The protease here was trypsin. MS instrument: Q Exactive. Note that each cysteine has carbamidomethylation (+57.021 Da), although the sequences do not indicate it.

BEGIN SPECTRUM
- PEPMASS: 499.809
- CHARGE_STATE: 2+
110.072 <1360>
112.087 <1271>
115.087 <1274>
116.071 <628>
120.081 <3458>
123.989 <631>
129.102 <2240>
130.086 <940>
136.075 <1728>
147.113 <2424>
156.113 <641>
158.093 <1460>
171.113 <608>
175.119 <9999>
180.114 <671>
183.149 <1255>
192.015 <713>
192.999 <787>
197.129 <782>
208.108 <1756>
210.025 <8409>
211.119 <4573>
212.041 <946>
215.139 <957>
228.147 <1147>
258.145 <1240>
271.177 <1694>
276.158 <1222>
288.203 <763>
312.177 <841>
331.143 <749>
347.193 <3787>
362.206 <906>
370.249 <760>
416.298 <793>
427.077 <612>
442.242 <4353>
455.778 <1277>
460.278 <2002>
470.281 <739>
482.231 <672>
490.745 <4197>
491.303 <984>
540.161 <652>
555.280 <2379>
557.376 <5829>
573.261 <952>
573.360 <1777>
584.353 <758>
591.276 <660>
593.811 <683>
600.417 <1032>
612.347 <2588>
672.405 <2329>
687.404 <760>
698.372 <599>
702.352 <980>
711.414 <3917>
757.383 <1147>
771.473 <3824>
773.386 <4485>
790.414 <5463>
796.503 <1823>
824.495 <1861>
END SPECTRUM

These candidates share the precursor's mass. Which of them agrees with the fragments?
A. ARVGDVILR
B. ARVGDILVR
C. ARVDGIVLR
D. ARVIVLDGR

Answer: C
b and y ion matches: 7 for A, 6 for B, 10 for C and 5 for D.

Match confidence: 0.99
Ions assigned: 175.119 y1, 557.376 y5, 211.119 b2-NH3, 442.242 b4, 711.414 b7, 771.473 y7, 612.347 b6, 672.405 y6, 824.495 b8, 796.503 a8, 271.177 y2-NH3, 158.093 y1-NH3, 455.778 y8-NH3 2+, 112.087 R-NH3 immonium, 228.147 b2, 288.203 y2, 370.249 y3-NH3, 584.353 a6, 482.231 b5-NH3